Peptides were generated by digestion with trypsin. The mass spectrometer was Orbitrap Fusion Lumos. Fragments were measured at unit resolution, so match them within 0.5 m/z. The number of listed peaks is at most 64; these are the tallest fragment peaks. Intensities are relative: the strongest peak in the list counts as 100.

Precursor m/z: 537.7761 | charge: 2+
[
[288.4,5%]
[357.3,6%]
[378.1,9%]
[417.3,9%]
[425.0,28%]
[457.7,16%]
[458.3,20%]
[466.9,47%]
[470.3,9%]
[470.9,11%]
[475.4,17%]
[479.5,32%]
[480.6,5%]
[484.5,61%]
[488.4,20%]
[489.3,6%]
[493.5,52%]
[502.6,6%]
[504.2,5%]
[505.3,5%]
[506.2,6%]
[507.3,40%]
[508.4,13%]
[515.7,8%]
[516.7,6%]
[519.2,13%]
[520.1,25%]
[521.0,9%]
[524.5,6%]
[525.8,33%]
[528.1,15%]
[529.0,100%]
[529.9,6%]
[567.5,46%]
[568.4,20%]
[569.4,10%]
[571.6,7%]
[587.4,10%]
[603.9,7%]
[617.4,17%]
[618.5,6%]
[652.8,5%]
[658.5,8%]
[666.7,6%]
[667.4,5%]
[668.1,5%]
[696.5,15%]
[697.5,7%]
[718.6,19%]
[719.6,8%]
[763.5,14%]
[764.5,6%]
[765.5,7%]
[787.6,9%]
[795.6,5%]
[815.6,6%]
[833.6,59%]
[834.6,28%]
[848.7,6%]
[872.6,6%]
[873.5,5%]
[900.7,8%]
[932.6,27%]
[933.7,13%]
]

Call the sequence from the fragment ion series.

Precursor m/z 537.7761, charge 2+, neutral mass 1073.538 Da.

y ions in order from the C-terminus, measured from water plus a proton (19.018):
y2 288.4: +269.4 = a gap that could be L/I + R
y3 417.3: +128.9 = E
y4 488.4: +71.1 = A
y5 617.4: +129.0 = E
y6 718.6: +101.2 = T
y7 833.6: +115.0 = D
y8 932.6: +99.0 = V
Taking the last y ion from MH+ leaves 141.9 = perhaps A + A

Beginning at a proton (1.007), read the b ions from the N-terminus:
b ion 357.3: +356.3 = a gap, left open
b ion 458.3: +101.0 = T
b ion 587.4: +129.1 = E
b ion 658.5: +71.1 = A
b ion 787.6: +129.1 = E
b ion 900.7: +113.1 = L/I
From the end of the b ladder to the whole peptide (MH+, less water): 155.8 = R

So far the sequence reads <gap 141.9>VDTEAELR, with masses in place of the unread parts. L stands for leucine or isoleucine, which have the same mass.

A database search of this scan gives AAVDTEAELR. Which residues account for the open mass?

141.9 Da is AA, whose residues add up to 142.074.
Whole peptide: calculated 1073.535 Da, measured 1073.538.

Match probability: 0.99
Fragment annotation: 288.4 = y2, 417.3 = y3, 488.4 = y4, 617.4 = y5, 718.6 = y6, 833.6 = y7, 932.6 = y8, 466.9 = y8^2, 502.6 = y9^2, 357.3 = b4, 458.3 = b5, 587.4 = b6, 658.5 = b7, 787.6 = b8, 900.7 = b9, 815.6 = y7-18, 529.0 = p-18^2, 489.3 = y4 M+1, 618.5 = y5 M+1, 719.6 = y6 M+1, 834.6 = y7 M+1, 933.7 = y8 M+1